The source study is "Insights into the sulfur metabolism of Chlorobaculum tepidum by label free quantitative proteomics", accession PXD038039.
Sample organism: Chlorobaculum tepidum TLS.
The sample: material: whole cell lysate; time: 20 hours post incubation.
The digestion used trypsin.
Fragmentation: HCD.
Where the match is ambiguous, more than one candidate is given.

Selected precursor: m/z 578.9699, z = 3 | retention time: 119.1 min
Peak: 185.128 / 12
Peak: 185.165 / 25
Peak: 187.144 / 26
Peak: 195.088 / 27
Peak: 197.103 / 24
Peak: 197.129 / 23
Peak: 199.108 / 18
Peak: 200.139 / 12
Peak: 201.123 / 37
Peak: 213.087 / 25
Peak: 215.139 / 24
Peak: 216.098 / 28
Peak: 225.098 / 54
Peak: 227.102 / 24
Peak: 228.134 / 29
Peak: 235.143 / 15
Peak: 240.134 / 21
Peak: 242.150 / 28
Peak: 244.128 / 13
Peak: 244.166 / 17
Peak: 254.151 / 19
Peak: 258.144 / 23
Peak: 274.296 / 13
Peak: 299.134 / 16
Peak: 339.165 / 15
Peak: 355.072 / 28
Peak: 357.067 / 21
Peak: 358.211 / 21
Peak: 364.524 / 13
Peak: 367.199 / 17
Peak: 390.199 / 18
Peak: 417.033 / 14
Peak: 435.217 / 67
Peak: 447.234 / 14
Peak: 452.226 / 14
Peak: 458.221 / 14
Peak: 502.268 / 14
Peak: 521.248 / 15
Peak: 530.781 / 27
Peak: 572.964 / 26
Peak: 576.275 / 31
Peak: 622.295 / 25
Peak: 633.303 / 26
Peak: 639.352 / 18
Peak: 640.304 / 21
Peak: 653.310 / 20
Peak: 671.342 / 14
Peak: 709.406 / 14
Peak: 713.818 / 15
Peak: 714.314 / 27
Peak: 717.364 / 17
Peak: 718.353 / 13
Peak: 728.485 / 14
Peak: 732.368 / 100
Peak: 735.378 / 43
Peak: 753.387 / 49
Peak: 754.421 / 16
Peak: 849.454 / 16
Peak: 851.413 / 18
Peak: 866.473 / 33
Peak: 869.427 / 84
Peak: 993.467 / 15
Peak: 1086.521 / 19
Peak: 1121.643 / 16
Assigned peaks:
- internal HG, 195.09
- a2, 197.10
- internal LN-CO, 200.14
- internal SL, 201.12
- internal NT, 216.10
- b2, 225.10
- internal LN, 228.13
- y2-H2O, 258.14
- y3, 390.20
- y7 2+, 435.22
- b4, 452.23
- b9 2+, 502.27
- b10 2+, 530.78
- prec-H2O 3+, 572.96
- y4, 576.28
- b6-H2O, 622.30
- b6, 640.30
- y6, 732.37
- b7-H2O, 735.38
- b7, 753.39
- b8-NH3, 849.45
- y7-H2O, 851.41
- b8, 866.47
- y7, 869.43
Rank 1: HSLNTSLIHGVWNEK (99%)
Modifications: none
Intensity explained: 53%
Backbone bonds with an ion: 9 of 14
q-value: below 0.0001
Protein: Elongation factor G (fusA-2, Q8KG26)
Taxon: Chlorobaculum tepidum
Precursor neutral mass: 1733.888 Da